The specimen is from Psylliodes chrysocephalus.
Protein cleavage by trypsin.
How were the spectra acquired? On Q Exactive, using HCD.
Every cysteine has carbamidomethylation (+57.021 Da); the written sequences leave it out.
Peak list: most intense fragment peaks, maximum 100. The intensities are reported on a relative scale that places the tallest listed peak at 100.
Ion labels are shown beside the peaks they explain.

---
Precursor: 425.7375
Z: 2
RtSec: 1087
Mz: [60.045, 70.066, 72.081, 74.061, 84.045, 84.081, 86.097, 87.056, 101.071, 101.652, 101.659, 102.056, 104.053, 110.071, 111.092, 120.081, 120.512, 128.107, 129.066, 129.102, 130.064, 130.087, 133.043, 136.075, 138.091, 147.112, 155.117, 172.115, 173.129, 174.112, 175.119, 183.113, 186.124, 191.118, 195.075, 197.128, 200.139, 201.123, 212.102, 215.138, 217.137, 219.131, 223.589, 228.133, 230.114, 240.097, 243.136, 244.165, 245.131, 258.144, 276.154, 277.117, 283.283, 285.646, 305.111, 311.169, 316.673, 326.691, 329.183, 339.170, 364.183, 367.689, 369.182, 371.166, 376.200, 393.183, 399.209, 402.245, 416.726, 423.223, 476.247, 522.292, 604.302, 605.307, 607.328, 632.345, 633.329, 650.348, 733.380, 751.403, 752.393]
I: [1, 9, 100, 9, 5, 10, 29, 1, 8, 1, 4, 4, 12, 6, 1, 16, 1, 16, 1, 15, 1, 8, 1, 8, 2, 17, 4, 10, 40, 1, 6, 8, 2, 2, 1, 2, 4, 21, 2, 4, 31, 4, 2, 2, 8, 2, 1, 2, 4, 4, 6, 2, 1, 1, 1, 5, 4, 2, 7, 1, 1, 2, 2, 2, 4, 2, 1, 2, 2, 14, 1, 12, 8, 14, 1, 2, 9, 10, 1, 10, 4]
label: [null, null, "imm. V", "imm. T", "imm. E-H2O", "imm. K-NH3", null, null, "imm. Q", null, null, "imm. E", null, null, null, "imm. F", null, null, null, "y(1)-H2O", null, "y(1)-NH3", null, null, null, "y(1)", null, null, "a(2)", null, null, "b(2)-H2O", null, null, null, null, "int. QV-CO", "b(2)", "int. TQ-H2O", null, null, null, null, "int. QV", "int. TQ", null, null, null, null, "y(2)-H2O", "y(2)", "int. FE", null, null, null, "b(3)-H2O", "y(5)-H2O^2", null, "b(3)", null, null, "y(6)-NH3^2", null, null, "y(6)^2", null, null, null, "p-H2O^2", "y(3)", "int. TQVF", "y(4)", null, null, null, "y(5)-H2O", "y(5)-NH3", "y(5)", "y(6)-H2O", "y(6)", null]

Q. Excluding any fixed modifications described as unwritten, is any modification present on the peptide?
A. No modifications to list.

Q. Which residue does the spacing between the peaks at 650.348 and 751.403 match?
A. With a residue mass of 101.048, threonine (T) matches the gap of 101.055.

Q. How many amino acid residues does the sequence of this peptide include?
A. Residue count: 7.

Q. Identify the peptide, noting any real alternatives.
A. VTQVFEK
Conf.: 99%
Other candidates: none in contention

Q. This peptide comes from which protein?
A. Lysosomal Pro-X carboxypeptidase (PSYICH_LOCUS8748, A0A9P0CVH1), residues 216 to 222; it is shared, with other genes numbering 4.

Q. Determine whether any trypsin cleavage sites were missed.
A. Missed cleavages: none.

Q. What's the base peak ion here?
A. Ion: imm. V. m/z: 72.081. Corresponds to the immonium ion of valine.

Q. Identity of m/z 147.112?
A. m/z 147.112 is assigned as y(1), that is, the last residue (K), charge 1+.